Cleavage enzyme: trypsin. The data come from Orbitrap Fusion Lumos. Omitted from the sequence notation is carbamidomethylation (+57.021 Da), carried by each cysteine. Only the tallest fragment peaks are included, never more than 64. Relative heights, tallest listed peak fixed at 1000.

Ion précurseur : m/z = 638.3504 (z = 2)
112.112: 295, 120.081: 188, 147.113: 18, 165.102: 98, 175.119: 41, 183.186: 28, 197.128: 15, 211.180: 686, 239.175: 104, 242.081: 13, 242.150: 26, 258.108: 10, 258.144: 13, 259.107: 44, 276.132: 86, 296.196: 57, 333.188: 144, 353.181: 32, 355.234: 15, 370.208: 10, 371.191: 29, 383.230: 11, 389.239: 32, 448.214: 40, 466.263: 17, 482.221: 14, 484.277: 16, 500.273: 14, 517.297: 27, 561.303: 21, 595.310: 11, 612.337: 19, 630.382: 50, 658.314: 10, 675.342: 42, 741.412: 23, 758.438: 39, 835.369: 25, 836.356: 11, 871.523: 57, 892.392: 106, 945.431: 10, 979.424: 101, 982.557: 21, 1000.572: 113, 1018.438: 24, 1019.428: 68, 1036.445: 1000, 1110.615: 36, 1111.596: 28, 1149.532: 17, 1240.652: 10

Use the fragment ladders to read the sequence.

Taking the precursor at m/z 638.3504 with its charge of 2+, we get a neutral mass of 1274.686 Da.

Reading from the C-terminal end, the y series starts at water plus a proton (19.018):
y1 147.113: +128.095 = K
y3 389.239: +242.126 = a gap that fits E + L/I, or K + N (order open)
y4 517.297: +128.058 = Q
y5 630.382: +113.085 = L/I
y6 758.438: +128.056 = Q
y7 871.523: +113.085 = L/I
y8 1000.572: +129.049 = E
Subtract the last y ion from the whole peptide (MH+): 275.12 = a gap that fits F + Q, or K + M(+15.99) (order open)

Combined: <275.12>ELQLQ<242.126>K. These steps give only the mass of each gap. Read L as L or I.

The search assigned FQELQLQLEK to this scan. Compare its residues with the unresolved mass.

Gap 275.12 -> FQ (275.127)
Gap 242.126 -> LE (242.127)
The whole peptide comes to 1274.687 Da, against 1274.686 measured.

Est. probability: 99%
Peak annotations:
| m/z | ion |
|---|---|
| 120.081 | imm(F) |
| 147.113 | y1 |
| 258.144 | y2-H2O |
| 259.107 | b2-NH3 |
| 276.132 | b2 |
| 389.239 | y3 |
| 500.273 | y4-NH3 |
| 517.297 | y4 |
| 630.382 | y5 |
| 741.412 | y6-NH3 |
| 758.438 | y6 |
| 871.523 | y7 |
| 982.557 | y8-H2O |
| 1000.572 | y8 |
| 1110.615 | y9-H2O |